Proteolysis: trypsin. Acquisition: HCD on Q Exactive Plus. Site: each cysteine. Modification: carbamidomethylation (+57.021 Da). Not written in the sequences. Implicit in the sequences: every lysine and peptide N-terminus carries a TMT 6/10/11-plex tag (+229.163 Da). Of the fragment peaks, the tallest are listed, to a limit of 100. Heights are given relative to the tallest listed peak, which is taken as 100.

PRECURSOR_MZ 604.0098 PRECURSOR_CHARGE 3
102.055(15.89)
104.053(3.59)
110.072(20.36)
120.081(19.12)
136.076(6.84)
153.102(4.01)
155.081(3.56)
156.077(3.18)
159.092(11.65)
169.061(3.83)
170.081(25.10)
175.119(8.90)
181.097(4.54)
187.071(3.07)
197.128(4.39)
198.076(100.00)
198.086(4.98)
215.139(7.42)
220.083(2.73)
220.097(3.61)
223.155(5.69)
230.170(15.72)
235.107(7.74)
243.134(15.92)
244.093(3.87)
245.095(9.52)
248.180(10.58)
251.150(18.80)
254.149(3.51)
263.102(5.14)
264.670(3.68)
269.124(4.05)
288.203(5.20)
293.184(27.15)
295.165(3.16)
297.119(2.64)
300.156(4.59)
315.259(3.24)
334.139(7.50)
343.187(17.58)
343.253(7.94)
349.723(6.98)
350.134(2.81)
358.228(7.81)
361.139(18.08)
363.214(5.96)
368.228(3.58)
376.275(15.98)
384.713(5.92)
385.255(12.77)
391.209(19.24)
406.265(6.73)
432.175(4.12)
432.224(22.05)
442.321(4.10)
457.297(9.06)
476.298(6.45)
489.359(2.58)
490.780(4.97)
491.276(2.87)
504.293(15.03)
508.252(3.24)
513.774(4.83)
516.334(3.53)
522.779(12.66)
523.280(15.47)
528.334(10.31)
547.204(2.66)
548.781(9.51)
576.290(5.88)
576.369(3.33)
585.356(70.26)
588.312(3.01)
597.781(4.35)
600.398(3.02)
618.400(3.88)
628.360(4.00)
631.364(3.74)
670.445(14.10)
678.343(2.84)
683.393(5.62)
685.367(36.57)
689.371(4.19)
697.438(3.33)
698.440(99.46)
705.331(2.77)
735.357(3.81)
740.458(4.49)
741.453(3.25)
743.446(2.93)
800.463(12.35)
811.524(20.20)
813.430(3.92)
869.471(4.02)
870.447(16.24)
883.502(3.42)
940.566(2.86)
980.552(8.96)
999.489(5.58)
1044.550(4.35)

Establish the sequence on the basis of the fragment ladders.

Precursor neutral mass is 1809.008 Da (m/z 604.0098, charge state 3+).

Here is the y series, read from the C-terminus and starting from water plus a proton (19.018):
y2 295.165: +276.147 = maybe L/I + Y; order not shown
y3 432.224: +137.059 = H
y? 588.312: +156.088 = maybe R, or G + V; order not shown
y? 685.367: +97.055 = P
y? 813.430: +128.063 = maybe Q, or A + G; order not shown
y? 870.447: +57.017 = G
y? 999.489: +129.042 = E
Beyond the last y ion, up to the whole peptide (MH+): 810.53 = a stretch of undetermined residues

b ions: N-terminus first, starting mass one proton (1.007):
b1 358.228: +357.221 = Q with the terminal +229.16
b2 457.297: +99.069 = V
b3 528.334: +71.037 = A
b4 585.356: +57.022 = G
b5 698.440: +113.084 = L/I
b6 811.524: +113.084 = L/I
b7 940.566: +129.042 = E

So far the sequence reads QVAGLLEG{128.063}P{156.088}H{276.147}, with masses in place of the unread parts. Any L could be I.

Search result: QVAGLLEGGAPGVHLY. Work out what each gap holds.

GA accounts for the 128.063 gap (calc. 128.059).
GV accounts for the 156.088 gap (calc. 156.090).
LY accounts for the 276.147 gap (calc. 276.147).
Total: 1808.999 Da calculated, 1809.008 Da from the precursor.

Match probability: 99%
Annotation: immonium E 102.055 | immonium H 110.072 | immonium Y 136.076 | tag ion 230.170 | int EGG 244.093 | int PGV 254.149 | y2 295.165 | int LEG 300.156 | y6(2+) 343.187 | b1 358.228 | int PGVH 391.209 | y3 432.224 | b2 457.297 | int PGVHL 504.293 | b3 528.334 | b4 585.356 | y5 588.312 | a5 670.445 | y6 685.367 | b5 698.440 | b6 811.524 | y8 813.430 | y9 870.447 | b7 940.566 | b8-NH3 980.552 | y10 999.489